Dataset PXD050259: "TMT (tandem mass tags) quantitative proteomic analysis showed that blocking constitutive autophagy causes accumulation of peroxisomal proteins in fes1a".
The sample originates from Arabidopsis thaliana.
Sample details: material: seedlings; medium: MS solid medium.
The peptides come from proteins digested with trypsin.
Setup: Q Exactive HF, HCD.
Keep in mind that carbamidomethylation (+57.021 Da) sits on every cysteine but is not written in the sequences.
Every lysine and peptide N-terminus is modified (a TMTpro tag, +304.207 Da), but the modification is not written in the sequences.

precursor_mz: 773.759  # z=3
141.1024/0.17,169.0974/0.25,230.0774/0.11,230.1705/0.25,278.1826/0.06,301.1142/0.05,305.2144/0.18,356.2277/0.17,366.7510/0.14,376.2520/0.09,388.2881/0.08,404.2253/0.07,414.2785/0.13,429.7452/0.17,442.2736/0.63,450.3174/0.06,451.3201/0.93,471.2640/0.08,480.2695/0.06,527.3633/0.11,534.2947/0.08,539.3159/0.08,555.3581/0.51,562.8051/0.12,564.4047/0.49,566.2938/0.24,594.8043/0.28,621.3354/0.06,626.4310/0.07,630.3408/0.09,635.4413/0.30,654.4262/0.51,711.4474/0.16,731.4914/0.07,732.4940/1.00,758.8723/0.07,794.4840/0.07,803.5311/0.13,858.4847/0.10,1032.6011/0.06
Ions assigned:
141.10 internal AP-28
169.10 internal AP
230.08 internal ND
278.18 b2^2
301.11 internal NDA
305.21 tag ion
356.23 b4^2
366.75 y4^2
414.28 a1
429.75 b5^2
442.27 b1
451.32 y1
471.26 b6-18^2
480.27 b6^2
527.36 a2
555.36 b2
564.40 y2
566.29 b8^2
594.80 b9^2
626.43 a3
635.44 y3
654.43 b3
711.45 b4
732.49 y4
758.87 b12^2
794.48 b5-64
803.53 y5
858.48 b5
1032.60 y7
Candidate peptides: {"HIVGM(ox)TGDGVNDAPALK": "99%"}
Modified residues: oxidation on M5 | Chemical formula: C88[13C]14H169N23[15N]4O31S | Calculated monoisotopic mass: 2318.2550 Da | Share of listed intensity explained: 87% | Cleavages seen: 14 of 16 | Measured neutral mass: 2318.255 Da